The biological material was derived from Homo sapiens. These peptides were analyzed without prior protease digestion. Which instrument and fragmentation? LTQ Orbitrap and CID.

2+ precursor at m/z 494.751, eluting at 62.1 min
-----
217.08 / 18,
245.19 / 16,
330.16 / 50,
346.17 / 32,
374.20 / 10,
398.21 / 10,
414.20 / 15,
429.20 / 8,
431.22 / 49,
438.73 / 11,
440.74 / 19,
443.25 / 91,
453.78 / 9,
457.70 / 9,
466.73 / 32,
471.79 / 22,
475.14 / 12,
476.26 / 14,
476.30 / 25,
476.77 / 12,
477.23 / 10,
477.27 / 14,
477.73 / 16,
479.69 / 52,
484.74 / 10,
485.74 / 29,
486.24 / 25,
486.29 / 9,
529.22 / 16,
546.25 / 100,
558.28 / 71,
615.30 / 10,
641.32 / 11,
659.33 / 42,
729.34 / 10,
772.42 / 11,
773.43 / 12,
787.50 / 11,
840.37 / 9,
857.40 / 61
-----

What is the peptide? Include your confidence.
SEILDGNQL 99%

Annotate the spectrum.
217.08 [b2], 330.16 [b3], 374.20 [y3], 414.20 [y4-NH3], 431.22 [y4], 443.25 [b4], 485.74 [precursor-H2O++], 486.24 [precursor-NH3++], 529.22 [y5-NH3], 546.25 [y5], 558.28 [b5], 615.30 [b6], 641.32 [y6-H2O], 659.33 [y6], 729.34 [b7], 772.42 [y7], 840.37 [b8-NH3], 857.40 [b8]